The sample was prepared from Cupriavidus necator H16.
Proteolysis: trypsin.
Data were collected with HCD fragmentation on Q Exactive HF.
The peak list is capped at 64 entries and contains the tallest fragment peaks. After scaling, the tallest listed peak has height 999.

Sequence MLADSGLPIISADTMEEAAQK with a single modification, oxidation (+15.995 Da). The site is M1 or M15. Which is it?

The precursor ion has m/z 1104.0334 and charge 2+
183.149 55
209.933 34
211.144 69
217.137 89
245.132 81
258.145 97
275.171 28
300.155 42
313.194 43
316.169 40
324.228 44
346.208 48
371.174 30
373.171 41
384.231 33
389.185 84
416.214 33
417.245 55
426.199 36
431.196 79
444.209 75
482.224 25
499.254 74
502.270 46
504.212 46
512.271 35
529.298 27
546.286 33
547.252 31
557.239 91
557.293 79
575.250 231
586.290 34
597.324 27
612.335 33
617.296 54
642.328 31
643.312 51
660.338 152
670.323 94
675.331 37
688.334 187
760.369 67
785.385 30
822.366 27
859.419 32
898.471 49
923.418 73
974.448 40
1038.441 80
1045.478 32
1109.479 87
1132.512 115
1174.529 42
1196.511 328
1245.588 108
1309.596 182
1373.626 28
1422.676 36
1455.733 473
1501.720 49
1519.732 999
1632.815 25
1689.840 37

The peptide is MLADSGLPIISADTM[Oxidation]EEAAQK; the site is M15. A fit to b6 at 575.250, y11 at 1196.511 and y14 at 1519.732 is obtained with M15 and not with M1.

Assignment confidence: 0.99
Annotation:
  1519.73 y14
  1455.73 y14-CH4SO
  1196.51 y11
  575.25 b6
  688.33 b7
  1309.60 y12
  660.34 a7
  1132.51 y11-CH4SO
  1245.59 y12-CH4SO
  258.15 y2-NH3
  670.32 b7-H2O
  557.24 b6-H2O
  217.14 a2
  1109.48 y10
  245.13 b2
  1038.44 y9
  431.20 b4
  923.42 y8
  211.14 int. LP
  760.37 y14++
  417.25 y4
  183.15 int. LP-CO
  898.47 b9
  1501.72 y14-H2O
  346.21 y3
  324.23 int. LPI
  300.16 int. LAD
  373.17 int. DSGL
  974.45 y9-CH4SO
  316.17 b3
  1689.84 y16
  675.33 y6
  1422.68 y13
  546.29 y5
  1045.48 y10-CH4SO
  859.42 y8-CH4SO
  547.25 a6
  785.39 b8
  275.17 y2
  822.37 y7
  597.32 int. PIISAD
  1632.82 y15